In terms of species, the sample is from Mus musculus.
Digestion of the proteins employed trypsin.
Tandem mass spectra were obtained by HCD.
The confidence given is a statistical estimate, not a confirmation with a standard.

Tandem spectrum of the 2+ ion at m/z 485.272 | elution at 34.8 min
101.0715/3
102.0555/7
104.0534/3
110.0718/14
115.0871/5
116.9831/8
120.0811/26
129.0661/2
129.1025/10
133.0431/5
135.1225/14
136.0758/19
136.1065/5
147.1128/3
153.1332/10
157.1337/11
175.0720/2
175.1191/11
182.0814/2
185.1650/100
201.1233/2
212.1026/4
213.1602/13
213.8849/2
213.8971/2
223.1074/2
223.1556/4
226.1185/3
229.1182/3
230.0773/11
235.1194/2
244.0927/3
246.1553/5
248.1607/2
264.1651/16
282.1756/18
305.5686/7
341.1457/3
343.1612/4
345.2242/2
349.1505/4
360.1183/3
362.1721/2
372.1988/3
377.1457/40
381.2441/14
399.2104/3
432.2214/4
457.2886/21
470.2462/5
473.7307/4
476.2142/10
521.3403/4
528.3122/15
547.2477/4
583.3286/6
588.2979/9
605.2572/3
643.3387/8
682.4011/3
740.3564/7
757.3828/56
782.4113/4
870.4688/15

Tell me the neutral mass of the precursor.
968.529 Da, obtained as 2 × (m/z − 1.00728).

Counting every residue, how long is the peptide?
Number of residues: 8.

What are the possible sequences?
VINDFVEK(+6) (99%)

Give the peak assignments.
  102.0555 imm. E
  120.0811 imm. F
  135.1225 y1-18
  136.1065 y1-17
  153.1332 y1
  185.1650 a2
  201.1233 internal-VE-28
  213.1602 b2
  229.1182 internal-VE
  230.0773 internal-ND
  264.1651 y2-18
  282.1756 y2
  343.1612 internal-IND
  362.1721 internal-DFV
  377.1457 internal-NDF
  381.2441 y3
  476.2142 internal-NDFV
  528.3122 y4
  643.3387 y5
  740.3564 y6-17
  757.3828 y6
  870.4688 y7

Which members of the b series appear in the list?
b2.

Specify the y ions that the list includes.
y1, y2, y3, y4, y5, y6 and y7.

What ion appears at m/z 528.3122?
The peak at m/z 528.3122 comes from y4, that is, the last 4 residues (FVEK), charge 1+.